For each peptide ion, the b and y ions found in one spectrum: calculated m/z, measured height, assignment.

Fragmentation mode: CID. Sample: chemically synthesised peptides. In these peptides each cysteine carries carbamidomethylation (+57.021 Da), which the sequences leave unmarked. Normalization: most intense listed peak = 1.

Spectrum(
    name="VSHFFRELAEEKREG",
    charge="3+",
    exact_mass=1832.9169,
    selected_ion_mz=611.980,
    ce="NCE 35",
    m_z=[181.095,187.108,205.082,236.121,245.143,324.167,361.183,374.185,409.704,452.227,466.246,471.235,489.278,508.769,530.767,544.288,618.303,618.321,673.330,682.352,737.378,747.363,755.886,774.405,815.428,818.400,824.416,867.932,903.447,931.484,1016.531,1060.527,1087.568,1216.611,1216.628,1345.654],
    intensity=[0.01,0.02,0.01,0.01,0.06,0.05,0.04,0.03,0.04,0.13,0.13,0.05,0.19,0.13,0.13,0.32,0.10,0.10,0.08,0.37,0.05,0.19,1.00,0.05,0.08,0.14,0.33,0.07,0.05,0.03,0.02,0.01,0.02,0.01,0.01,0.01],
    ann=["y3++","b2","y2","b4++","y4++","b3","y3","y6++","y7++","b7++","y8++","b4","y4","b8++","y9++","b9++","b5","y5","b11++","y11++","b12++","y6","y12++","b6","b13++","y7","y13++","y14++","b7","y8","b8","y9","b9","b10","y10","b11"]
)

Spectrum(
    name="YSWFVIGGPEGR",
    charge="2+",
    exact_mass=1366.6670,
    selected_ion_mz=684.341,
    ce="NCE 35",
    m_z=[232.140,251.103,286.643,343.185,361.183,437.182,458.236,466.253,515.257,559.293,572.279,584.250,784.431,796.403,853.424,910.446,931.500,1007.499,1117.579,1136.541,1193.563,1204.611],
    intensity=[0.05,0.02,0.01,0.02,0.01,0.05,0.22,0.05,0.56,0.22,1.00,0.14,0.34,0.40,0.26,0.13,0.19,0.01,0.04,0.05,0.05,0.02],
    ann=["y2","b2","y6++","y7++","y3","b3","y4","y9++","y5","y10++","y6","b4","y8","b6","b7","b8","y9","b9","y10","b10","b11","y11"]
)

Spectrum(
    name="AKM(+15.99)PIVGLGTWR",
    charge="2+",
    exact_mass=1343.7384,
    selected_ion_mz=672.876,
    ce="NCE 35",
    m_z=[200.139,345.190,347.175,357.204,361.198,442.257,444.228,451.266,462.246,499.793,519.267,557.312,573.310,632.352,637.358,656.380,689.373,713.401,788.441,826.486,883.507,901.525,984.555,998.578,1145.614,1170.634],
    intensity=[0.06,0.01,0.11,0.01,0.01,0.01,0.01,0.01,0.01,0.02,0.07,0.03,0.20,0.03,0.04,0.09,0.19,0.01,0.11,0.02,0.01,0.03,0.01,1.00,0.18,0.01],
    ann=["b2","y6++","b3","b7++","y2","b9++","b4","y8++","y3","y9++","y4","b5","y10++","y5","y11++","b6","y6","b7","y7","b8","b9","y8","b10","y9","y10","b11"]
)

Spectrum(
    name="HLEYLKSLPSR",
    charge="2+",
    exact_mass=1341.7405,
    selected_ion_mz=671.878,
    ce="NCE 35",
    m_z=[251.150,262.151,280.164,344.211,359.204,380.193,400.753,436.237,472.288,482.285,492.779,541.306,543.256,546.806,559.320,584.822,603.348,656.340,687.415,784.435,800.499,871.467,963.562,984.551,1081.604,1092.605,1168.636,1205.689],
    intensity=[0.44,0.01,0.01,0.05,0.20,0.10,0.01,0.01,0.25,0.05,0.01,0.07,0.19,0.06,0.63,0.01,0.58,0.40,0.47,0.19,0.25,0.04,0.52,0.13,0.01,1.00,0.04,0.10],
    ann=["b2","y2","y5++","y6++","y3","b3","y7++","b7++","y4","y8++","b8++","b9++","b4","y9++","y5","b10++","y10++","b5","y6","b6","y7","b7","y8","b8","b9","y9","b10","y10"]
)